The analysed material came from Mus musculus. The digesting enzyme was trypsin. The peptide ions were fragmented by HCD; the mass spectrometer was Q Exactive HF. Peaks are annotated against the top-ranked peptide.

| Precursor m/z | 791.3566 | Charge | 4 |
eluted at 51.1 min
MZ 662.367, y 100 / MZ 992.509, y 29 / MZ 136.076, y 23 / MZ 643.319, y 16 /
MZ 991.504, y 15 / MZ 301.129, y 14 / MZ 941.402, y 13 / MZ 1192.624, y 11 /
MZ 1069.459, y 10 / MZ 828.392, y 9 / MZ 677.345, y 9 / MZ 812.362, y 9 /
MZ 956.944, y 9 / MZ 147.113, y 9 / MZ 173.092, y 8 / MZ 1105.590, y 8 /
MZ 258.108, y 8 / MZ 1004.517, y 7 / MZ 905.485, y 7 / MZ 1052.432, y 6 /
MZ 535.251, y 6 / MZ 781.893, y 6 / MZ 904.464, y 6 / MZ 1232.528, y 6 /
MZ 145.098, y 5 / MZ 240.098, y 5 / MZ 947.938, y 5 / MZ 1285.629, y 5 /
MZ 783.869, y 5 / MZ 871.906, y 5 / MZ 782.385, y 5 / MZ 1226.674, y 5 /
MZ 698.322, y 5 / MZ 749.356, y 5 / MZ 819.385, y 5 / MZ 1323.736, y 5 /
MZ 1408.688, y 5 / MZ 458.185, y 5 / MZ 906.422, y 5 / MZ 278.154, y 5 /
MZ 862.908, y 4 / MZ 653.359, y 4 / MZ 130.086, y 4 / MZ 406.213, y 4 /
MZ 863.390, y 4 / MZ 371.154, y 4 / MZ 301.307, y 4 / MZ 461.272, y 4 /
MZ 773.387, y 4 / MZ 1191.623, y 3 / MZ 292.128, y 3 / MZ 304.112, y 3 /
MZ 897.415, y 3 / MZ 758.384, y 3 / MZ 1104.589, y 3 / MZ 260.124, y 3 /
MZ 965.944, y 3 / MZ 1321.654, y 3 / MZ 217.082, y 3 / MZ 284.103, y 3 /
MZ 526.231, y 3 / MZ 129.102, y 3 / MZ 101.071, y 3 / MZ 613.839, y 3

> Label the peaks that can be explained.
147.113 y1
278.154 y2
406.213 y3
535.251 y4
698.322 y5
812.362 y6
941.402 y7
1069.459 y8
1232.528 y9
897.415 y24+++
301.129 b2
1285.629 b12
643.319 b12++
749.356 b14++
828.392 b16++
871.906 b17++
965.944 b19++
129.102 y1-H2O
130.086 y1-NH3
1052.432 y8-NH3
526.231 y8-H2O++
783.869 b15-H2O++
819.385 b16-H2O++
862.908 b17-H2O++
863.390 b17-NH3++
906.422 b18-H2O++
956.944 b19-H2O++
371.154 internal PDSA
458.185 internal PDSAS
101.071 imm. Q
136.076 imm. Y

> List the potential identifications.
YHGDSVARLGTQPDSASSTYQENYEQMK (prob. 99%)

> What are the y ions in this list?
y1, y2, y3, y4, y5, y6, y7, y8, y9 and y24.

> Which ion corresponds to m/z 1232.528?
At m/z 1232.528: y9, corresponding to the last 9 residues (YQENYEQMK), charge 1+.